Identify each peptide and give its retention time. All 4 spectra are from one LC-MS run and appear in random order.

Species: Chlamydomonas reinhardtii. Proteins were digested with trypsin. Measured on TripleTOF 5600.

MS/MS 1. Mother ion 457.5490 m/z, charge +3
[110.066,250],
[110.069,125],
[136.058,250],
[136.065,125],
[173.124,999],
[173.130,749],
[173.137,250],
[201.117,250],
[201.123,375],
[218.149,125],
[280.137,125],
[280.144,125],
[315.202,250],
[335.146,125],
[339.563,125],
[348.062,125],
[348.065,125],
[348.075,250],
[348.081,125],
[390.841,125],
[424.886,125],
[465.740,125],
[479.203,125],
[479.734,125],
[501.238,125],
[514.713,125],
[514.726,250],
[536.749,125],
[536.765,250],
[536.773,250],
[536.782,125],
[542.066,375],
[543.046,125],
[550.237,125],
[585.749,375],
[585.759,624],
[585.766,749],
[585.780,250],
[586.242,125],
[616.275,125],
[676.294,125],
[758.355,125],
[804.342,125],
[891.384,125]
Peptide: SLAAHSQHGS[+79.9663]PAK
Chance of being right: 0.85
Other contenders: SLAAHS[+79.9663]QHGSPAK (0.15)
Localization is not certain.
Peak annotations (top candidate):
- 173.13: a2
- 585.76: y11^2
- 201.12: b2
- 315.20: y3
- 536.77: y11-H3PO4^2
- 110.07: H immonium
- 218.15: y2
- 390.84: y11^3
- 424.89: parent-H3PO4^3
- 465.74: y9-H3PO4^2
- 479.73: b10-H3PO4^2
- 514.71: y9^2
- 550.24: y10^2
- 676.29: y6
- 804.34: y7
- 891.38: y8
Recorded at 28.8 min

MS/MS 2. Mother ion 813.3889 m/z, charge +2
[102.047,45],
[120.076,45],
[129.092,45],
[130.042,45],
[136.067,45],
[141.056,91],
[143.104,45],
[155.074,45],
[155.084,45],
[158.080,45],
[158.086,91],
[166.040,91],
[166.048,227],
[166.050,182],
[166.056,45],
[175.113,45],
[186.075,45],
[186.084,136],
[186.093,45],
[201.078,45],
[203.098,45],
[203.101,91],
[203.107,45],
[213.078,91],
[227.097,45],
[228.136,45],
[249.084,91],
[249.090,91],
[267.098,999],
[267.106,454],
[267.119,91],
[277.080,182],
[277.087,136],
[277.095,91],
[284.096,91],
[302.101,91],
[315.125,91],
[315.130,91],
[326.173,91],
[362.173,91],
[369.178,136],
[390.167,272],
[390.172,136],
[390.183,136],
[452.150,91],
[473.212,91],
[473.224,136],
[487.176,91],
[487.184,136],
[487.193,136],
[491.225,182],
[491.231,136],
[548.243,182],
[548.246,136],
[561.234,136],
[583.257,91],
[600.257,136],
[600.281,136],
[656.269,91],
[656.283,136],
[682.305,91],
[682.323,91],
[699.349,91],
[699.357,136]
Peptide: NAEGDIVSAIM[+15.9949]ELTM[+15.9949]
Chance of being right: 0.99
Other contenders: none close
Peak annotations:
- 267.10: y2
- 390.17: internal IM[+15.9949]E
- 491.23: y4-H2O
- 186.08: b2
- 600.26: b6
- 203.10: y2-CH4SO
- 249.09: y2-H2O
- 315.13: b3
- 362.17: y3-H2O
- 487.18: b5
- 656.27: y5
- 682.31: b7-NH3
- 166.06: y1
Recorded at 99.9 min

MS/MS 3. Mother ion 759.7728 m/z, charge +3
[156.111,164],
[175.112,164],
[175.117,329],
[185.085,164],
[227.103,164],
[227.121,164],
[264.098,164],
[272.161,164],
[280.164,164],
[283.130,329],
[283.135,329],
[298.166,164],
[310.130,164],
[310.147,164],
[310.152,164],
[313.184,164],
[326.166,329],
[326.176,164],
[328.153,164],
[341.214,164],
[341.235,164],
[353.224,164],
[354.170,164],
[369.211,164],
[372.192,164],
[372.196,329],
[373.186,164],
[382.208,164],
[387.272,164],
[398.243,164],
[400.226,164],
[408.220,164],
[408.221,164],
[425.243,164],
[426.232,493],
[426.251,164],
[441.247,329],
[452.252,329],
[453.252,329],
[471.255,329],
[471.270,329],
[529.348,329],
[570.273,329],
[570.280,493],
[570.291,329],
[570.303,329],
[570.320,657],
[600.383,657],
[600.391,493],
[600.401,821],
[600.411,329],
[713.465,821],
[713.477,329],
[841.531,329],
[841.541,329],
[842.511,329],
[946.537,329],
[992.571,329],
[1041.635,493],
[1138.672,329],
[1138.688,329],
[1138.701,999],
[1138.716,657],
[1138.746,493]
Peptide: AGATAVVPETLEPSLQLAAAVLR
Chance of being right: 0.99
Other contenders: none close
Peak annotations:
- 713.47: y7
- 570.32: b7
- 600.38: y6
- 426.23: internal PSLQ
- 1041.64: y10
- 175.12: y1
- 283.14: b4-H2O
- 453.25: b6-H2O
- 471.26: b6
- 529.35: y5
- 570.27: internal PETLE
- 841.53: y8
- 1138.69: y11
- 272.16: internal TAV
- 313.18: internal QLA
- 354.17: b5-H2O
- 372.19: b5
- 387.27: y3
Recorded at 97.7 min

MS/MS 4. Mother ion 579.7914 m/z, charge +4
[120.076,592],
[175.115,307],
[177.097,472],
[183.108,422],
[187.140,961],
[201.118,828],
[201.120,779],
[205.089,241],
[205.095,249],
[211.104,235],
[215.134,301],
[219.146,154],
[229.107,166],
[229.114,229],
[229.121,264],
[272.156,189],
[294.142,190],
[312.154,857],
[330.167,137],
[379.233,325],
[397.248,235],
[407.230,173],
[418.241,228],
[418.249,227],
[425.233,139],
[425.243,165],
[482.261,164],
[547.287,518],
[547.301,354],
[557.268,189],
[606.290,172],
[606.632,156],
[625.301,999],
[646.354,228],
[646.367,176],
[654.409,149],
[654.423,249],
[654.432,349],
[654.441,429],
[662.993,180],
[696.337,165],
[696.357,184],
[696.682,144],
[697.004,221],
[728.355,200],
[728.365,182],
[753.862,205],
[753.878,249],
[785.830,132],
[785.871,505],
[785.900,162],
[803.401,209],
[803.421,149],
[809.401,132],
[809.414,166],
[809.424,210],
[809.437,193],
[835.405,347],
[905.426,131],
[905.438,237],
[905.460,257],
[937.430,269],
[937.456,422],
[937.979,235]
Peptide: EVTLGFVDLM[+15.9949]RDDYVEKDR
Chance of being right: 0.99
Other contenders: none close
Peak annotations:
- 625.30: y15^3
- 312.15: b3-H2O
- 201.12: a2
- 547.29: y4
- 785.87: y12^2
- 835.41: y13^2
- 937.43: y15^2
- 229.12: b2
- 211.10: b2-H2O
- 418.24: y3
- 646.35: y5
- 803.40: y13-CH4SO^2
- 753.86: y12-CH4SO^2
- 728.36: y11^2
- 557.27: y13^3
- 696.36: y11-CH4SO^2
- 662.99: y16^3
- 606.29: y14^3
- 809.41: y6
- 425.24: b4-H2O
- 482.26: b5-H2O
- 696.68: y17^3
- 330.17: b3
Recorded at 72.9 min